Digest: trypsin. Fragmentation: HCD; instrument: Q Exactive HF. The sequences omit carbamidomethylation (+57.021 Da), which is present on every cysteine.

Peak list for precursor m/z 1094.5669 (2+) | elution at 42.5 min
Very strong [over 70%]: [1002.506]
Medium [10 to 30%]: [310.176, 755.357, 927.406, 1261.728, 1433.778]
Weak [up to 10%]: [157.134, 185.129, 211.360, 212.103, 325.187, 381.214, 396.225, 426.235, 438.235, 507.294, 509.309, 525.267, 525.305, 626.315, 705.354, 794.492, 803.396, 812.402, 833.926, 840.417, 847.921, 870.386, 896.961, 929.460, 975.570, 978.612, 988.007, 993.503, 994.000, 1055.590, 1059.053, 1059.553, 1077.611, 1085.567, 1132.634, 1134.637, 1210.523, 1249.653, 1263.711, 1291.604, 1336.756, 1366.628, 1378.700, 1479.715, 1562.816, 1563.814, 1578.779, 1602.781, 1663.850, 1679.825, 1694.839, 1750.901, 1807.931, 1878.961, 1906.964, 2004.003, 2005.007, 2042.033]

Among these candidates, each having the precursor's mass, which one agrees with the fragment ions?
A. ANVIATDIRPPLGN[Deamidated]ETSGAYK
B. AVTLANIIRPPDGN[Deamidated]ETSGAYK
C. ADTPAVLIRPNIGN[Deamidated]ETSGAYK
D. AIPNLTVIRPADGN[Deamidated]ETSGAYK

Answer: D

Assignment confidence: firm, 99%
Peak annotations: 1002.506 [y19 2+] | 927.406 [y9] | 755.357 [y7] | 1261.728 [b12] | 310.176 [y2] | 1433.778 [b14] | 157.134 [a2] | 626.315 [y6] | 212.103 [PN internal] | 1210.523 [y12] | 325.187 [IPN internal] | 994.000 [y19-NH3 2+] | 2005.007 [y19 13C] | 978.612 [b9] | 1878.961 [b19] | 1479.715 [y14] | 525.267 [y5] | 1679.825 [y16] | 438.235 [y4] | 1085.567 [precursor-H2O 2+] | 2004.003 [y19] | 1563.814 [b15 13C] | 1366.628 [y13] | 381.214 [y3] | 1562.816 [b15] | 993.503 [y19-H2O 2+] | 396.225 [b4] | 1578.779 [y15] | 185.129 [b2] | 1750.901 [b17] | 840.417 [y16 2+] | 896.961 [y17 2+] | 1807.931 [b18] | 426.235 [PNLT internal] | 870.386 [y8] | 1059.553 [y20 2+ 13C] | 2042.033 [b20] | 509.309 [b5] | 1906.964 [y18] | 525.305 [PNLTV internal] | 1059.053 [y20 2+]